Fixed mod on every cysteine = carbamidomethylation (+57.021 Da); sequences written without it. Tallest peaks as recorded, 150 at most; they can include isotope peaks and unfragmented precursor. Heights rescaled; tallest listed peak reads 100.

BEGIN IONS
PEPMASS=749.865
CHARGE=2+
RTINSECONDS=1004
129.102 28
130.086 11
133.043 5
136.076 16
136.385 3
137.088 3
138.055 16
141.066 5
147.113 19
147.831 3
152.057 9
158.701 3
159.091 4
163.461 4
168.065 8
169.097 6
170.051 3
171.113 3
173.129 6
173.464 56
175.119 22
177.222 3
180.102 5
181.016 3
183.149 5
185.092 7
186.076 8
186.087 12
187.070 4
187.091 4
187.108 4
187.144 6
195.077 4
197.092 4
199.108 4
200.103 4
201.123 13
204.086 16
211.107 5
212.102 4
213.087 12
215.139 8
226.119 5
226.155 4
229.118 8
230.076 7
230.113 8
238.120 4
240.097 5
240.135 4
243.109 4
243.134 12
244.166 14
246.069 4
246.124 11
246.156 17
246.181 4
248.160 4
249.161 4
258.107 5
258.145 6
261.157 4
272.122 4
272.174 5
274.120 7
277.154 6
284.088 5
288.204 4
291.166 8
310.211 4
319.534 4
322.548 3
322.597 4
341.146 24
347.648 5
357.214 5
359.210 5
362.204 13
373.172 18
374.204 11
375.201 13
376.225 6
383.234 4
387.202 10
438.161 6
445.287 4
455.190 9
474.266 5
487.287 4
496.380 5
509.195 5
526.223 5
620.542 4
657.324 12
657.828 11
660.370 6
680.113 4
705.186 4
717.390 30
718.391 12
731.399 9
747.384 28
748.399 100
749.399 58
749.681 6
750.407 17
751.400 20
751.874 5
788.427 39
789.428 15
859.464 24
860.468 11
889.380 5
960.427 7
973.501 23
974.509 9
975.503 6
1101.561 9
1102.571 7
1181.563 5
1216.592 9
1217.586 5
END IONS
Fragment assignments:
  175.119 y1
  246.156 y2
  375.201 y3
  474.266 y4
  660.370 y6
  717.390 y7
  788.427 y8
  859.464 y9
  973.501 y10
  1101.561 y11
  1216.592 y12
  657.324 y13++
  186.087 b2
  526.223 b5
  509.195 b5-NH3
  200.103 int(AAG)
  341.146 int(PDQ)
  455.190 int(NPDQ)
  187.091 b2 iso1
  657.828 y13++ iso1
  718.391 y7 iso1
  789.428 y8 iso1
  860.468 y9 iso1
  974.509 y10 iso1
  1102.571 y11 iso1
  1217.586 y12 iso1
Interpretation: ANPDQNAAGSVVEAR
Assignment confidence: 0.99
Chemical formula: C60H99N21O24
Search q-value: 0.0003
Measured neutral mass: 1497.715 Da

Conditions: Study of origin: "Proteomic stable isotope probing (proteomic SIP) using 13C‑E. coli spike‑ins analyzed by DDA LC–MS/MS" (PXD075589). Enzyme used for proteolysis: trypsin. Recorded with HCD fragmentation (instrument: Orbitrap Fusion).